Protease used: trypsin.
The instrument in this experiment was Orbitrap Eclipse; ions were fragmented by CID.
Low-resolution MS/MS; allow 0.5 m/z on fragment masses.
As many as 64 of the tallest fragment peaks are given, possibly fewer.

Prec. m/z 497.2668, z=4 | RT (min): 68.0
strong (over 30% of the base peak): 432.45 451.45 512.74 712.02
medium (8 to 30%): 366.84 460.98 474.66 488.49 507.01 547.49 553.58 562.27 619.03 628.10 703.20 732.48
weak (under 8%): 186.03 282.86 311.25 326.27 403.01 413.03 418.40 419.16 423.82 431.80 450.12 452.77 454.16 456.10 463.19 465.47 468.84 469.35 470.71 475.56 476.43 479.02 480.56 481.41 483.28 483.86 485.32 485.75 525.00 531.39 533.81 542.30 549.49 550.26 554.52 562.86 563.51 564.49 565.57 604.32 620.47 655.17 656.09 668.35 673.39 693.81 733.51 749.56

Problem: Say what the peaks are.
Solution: [(366.84, "b(4)^2"), (418.40, "b(1)"), (432.45, "b(5)^2"), (451.45, "y(1)"), (460.98, "b(6)^2"), (469.35, "y(6)^2"), (547.49, "b(2) or y(2)-17"), (553.58, "y(8)-18^2"), (562.27, "y(8)^2"), (564.49, "y(2)"), (619.03, "y(9)-18^2"), (628.10, "y(9)^2"), (703.20, "b(11)-18^2"), (712.02, "b(11)^2"), (732.48, "b(4)"), (733.51, "b(4) isotope")]

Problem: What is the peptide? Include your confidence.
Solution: (tmtpro)-LEGQMGEDGNSIK(tmtpro)
Confidence: 99%

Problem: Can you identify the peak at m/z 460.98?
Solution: The peak at m/z 460.98 is assigned to b(6)^2, which represents the first 6 residues (LEGQMG), charge 2+.